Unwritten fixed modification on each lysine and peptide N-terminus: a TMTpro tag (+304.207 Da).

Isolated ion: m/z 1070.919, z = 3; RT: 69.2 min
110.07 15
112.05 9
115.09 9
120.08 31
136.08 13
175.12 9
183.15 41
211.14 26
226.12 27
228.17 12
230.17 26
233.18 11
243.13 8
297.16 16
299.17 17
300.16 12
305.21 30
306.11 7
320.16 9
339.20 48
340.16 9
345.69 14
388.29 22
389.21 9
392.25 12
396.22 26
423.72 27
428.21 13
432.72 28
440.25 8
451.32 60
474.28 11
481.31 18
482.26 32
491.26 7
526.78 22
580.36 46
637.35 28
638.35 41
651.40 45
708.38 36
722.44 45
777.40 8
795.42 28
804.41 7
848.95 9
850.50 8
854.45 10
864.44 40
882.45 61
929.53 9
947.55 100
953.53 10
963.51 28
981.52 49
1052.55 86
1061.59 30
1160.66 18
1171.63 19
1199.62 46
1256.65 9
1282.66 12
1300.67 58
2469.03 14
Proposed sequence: SSGTASSVAFTPLQGLEIVNPQAAEK (confidence 99%)
Modifications: only the fixed ones | Intensity explained: 79% | Bonds covered: 17 of 25 | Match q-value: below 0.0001 | From protein: U4/U6 small nuclear ribonucleoprotein Prp31 (PRPF31, Q8WWY3) | Position in protein: 445-470 | Taxon: Homo sapiens | Observed mass: 3209.735 Da | Order taken from the database: S2-T4, P12-I18
What each peak is: imm. F (120.08) | internal-PL-CO (183.15) | internal-PL (211.14) | internal-PQ (226.12) | internal-LE (243.13) | internal-PQA (297.16) | internal-LQG (299.17) | internal-GLE (300.16) | intact tag (305.21) | internal-AFT (320.16) | internal-PLQ (339.20) | internal-NPQ (340.16) | b(1) (392.25) | internal-PLQG (396.22) | internal-QGLE (428.21) | internal-TPLQ (440.25) | y(1) (451.32) | y(6)++ (474.28) | y(2) (580.36) | b(4) (637.35) | internal-PLQGLE (638.35) | y(3) (651.40) | b(5) (708.38) | y(4) (722.44) | b(6)-H2O (777.40) | b(6) (795.42) | y(5) (850.50) | a(7) (854.45) | b(7)-H2O (864.44) | b(7) (882.45) | y(6)-H2O (929.53) | y(6) (947.55) | a(8) (953.53) | b(8)-H2O (963.51) | b(8) (981.52) | b(9) (1052.55) | y(7) (1061.59) | y(8) (1160.66) | a(10) (1171.63) | b(10) (1199.62) | b(11)-H2O (1282.66) | b(11) (1300.67)

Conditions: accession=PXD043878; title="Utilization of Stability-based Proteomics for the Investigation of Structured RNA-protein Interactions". The biological material was derived from Homo sapiens. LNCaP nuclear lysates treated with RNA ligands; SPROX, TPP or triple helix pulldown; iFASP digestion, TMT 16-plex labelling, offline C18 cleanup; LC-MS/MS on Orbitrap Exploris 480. Conditions of this sample: strain: LNCaP; material: nuclear lysate. The peptides come from proteins digested with trypsin. These are HCD spectra acquired on Orbitrap Exploris 480.